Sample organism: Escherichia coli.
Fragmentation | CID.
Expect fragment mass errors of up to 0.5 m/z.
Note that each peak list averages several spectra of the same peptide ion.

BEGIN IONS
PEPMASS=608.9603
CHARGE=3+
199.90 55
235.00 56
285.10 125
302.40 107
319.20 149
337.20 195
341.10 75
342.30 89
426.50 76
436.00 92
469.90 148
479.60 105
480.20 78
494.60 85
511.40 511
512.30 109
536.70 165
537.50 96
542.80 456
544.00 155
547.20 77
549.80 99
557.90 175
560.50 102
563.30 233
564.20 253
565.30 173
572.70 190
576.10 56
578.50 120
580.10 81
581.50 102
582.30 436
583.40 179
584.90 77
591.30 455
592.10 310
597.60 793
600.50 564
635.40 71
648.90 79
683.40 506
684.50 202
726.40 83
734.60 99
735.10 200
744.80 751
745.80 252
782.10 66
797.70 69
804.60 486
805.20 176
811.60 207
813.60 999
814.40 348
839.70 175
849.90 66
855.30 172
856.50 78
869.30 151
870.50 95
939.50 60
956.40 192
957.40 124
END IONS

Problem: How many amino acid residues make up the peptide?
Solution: 16 residues long.

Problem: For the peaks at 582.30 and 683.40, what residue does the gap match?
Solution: The interval measures 101.10 and matches threonine (T), residue mass 101.05.

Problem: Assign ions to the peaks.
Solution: y3 +HGK at 341.10; y5 +GI at 511.40; y6 +A at 582.30; y7 +T at 683.40; y7++ at 342.30; y13++ at 744.80; y14++ +H at 813.60; y14+++ at 542.80; b3 +AQH at 337.20; b5 +PE at 563.30; b6 +Y at 726.40; b7 +E at 855.30; b8 +T at 956.40; b14++ at 811.60; b3-H2O at 319.20; b8-NH3 at 939.50; b8-H2O++ at 469.90; b11-H2O++ at 648.90; y5 isotope at 512.30; y6 isotope at 583.40; y7 isotope at 684.50; b8 isotope at 957.40

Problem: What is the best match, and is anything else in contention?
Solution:
1. AQHPEYETWTAGIHGK: 99%

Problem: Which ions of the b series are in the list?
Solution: b3, b5, b6, b7, b8 and b14.

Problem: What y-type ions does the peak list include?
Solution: y3, y5, y6, y7, y13 and y14.